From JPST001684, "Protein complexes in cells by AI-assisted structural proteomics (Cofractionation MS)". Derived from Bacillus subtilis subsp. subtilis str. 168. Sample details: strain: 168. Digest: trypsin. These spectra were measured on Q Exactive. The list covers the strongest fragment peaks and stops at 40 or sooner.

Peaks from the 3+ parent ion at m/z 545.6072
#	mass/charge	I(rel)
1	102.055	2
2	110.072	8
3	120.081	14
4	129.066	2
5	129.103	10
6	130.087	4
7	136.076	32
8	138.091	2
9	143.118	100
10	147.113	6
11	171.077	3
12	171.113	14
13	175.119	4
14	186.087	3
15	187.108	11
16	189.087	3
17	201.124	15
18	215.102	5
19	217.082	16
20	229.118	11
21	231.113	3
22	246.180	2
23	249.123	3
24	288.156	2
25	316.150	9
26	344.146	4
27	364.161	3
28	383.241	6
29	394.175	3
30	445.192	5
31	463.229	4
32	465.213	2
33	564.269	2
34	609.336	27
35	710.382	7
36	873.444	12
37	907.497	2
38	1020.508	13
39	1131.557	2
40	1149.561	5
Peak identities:
mz,ion
102.055,imm E
110.072,imm H
120.081,imm F
129.103,y1-H2O
130.087,y1-NH3
136.076,imm Y
143.118,a2
147.113,y1
171.113,b2
187.108,internal DV-CO
189.087,internal TD-CO
201.124,internal VE-CO
215.102,internal DV
217.082,internal TD
229.118,internal VE
246.180,y2
316.150,internal TDV
344.146,internal DVE
364.161,internal PEH
383.241,y3
445.192,internal TDVE
463.229,internal PEHV
609.336,y5
710.382,y6
873.444,y7
1020.508,y8
1131.557,y9-H2O
1149.561,y9
Interpretation: GITDVEFYTPEHVK - 0.99
Modified residues: none
Matched intensity: 92%
Bond coverage: 9 of 13
Source protein: DNA polymerase I (polA, O34996)
Residues: 155-168
Species: Bacillus subtilis